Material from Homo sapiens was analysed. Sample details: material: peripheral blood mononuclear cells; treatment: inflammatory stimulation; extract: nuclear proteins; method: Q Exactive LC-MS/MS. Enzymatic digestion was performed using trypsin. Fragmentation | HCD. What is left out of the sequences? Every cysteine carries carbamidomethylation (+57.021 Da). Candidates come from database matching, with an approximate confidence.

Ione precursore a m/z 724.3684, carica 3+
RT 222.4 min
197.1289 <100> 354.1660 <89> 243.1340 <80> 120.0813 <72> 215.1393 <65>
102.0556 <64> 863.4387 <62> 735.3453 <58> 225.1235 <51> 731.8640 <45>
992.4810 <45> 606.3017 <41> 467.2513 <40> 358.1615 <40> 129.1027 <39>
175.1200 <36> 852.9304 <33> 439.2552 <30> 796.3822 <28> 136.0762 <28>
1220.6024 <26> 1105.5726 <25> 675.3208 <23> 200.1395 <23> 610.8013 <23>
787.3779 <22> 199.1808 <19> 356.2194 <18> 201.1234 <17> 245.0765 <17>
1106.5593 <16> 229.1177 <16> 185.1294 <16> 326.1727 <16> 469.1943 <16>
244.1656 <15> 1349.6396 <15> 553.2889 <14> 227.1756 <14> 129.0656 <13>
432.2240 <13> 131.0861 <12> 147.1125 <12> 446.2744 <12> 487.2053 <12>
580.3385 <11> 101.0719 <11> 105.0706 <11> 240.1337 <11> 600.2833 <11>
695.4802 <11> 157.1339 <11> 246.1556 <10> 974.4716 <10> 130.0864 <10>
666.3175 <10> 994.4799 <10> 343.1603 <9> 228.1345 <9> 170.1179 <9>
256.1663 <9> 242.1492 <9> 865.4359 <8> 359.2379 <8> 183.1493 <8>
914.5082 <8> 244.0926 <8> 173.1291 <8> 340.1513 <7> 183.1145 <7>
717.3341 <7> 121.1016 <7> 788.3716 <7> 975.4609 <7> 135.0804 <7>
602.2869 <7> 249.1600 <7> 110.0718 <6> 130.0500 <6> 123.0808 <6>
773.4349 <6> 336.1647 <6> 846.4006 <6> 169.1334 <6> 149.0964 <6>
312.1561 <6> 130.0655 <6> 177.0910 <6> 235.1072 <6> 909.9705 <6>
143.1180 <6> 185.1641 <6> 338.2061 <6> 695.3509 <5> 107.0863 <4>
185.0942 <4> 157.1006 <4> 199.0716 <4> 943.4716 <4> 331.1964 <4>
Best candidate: (pyro)-QIEILELEDLEKECSLAR
P(correct): 0.99
Also possible: none
Elemental formula: C93H155N23O34S
Calculated mass: 2170.0828 Da
Mass error: +0.3 ppm
Backbone bonds with an ion: 16 of 17
Stretches of unproven order: Q1-I2
Fragment ions: {"Imm-Q": 101.0719, "Imm-E": 102.0556, "LA-CO internal": 157.1339, "SL-CO internal": 173.1291, "y1": 175.1200, "SL-H2O internal": 183.1145, "LA internal": 185.1294, "a2": 197.1289, "IL-CO internal": 199.1808, "SL internal": 201.1234, "IE-CO internal": 215.1393, "b2": 225.1235, "IL internal": 227.1756, "DL internal": 229.1177, "IE internal": 243.1340, "ED internal": 245.0765, "y2": 246.1556, "a3": 326.1727, "IEI-H2O internal": 338.2061, "LED-H2O internal": 340.1513, "b3": 354.1660, "IEI internal": 356.2194, "LED internal": 358.1615, "y3": 359.2379, "y7++": 432.2240, "a4": 439.2552, "y4": 446.2744, "b4": 467.2513, "ELED internal": 487.2053, "y9++": 553.2889, "b5": 580.3385, "y10-NH3++": 602.2869, "y5": 606.3017, "y10++": 610.8013, "y11-H2O++": 666.3175, "y11++": 675.3208, "y6-H2O": 717.3341, "y12++": 731.8640, "y6": 735.3453, "y13-H2O++": 787.3779, "y13++": 796.3822, "y7-NH3": 846.4006, "y14++": 852.9304, "y7": 863.4387, "y8-H2O": 974.4716, "y8-NH3": 975.4609, "y8": 992.4810, "y9": 1105.5726, "y10": 1220.6024, "y11": 1349.6396}